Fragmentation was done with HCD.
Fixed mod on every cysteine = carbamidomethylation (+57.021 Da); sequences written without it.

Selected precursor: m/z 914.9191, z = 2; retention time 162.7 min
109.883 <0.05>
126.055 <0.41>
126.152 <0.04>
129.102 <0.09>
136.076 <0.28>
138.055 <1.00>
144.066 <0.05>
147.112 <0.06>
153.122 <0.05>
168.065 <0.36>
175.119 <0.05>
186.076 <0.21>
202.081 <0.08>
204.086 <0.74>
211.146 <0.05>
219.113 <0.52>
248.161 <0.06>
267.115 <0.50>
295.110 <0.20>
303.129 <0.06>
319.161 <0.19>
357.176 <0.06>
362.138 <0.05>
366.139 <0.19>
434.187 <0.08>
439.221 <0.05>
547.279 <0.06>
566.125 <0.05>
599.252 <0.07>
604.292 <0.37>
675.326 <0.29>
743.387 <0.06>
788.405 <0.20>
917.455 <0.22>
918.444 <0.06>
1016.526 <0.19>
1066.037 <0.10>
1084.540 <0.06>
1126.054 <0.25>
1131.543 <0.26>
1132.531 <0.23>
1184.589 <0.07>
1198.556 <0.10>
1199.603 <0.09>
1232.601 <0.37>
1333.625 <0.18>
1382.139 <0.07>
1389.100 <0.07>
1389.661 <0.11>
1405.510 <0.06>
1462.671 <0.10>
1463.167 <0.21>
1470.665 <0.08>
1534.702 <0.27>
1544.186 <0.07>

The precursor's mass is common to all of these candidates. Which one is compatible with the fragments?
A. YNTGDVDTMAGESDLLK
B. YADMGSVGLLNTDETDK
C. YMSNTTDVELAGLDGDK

C

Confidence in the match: secure, 99%
Ion assignments:
147.112	y1+
319.161	y3+
434.187	y4+
547.279	y5+
604.292	y6+
675.326	y7+
788.405	y8+
917.455	y9+
1016.526	y10+
1131.543	y11+
1232.601	y12+
1333.625	y13+
1534.702	y15+
295.110	b2+
129.102	y1-H2O+
267.115	a2+
303.129	internal-SNT
357.176	internal-AGLD
136.076	immonium Y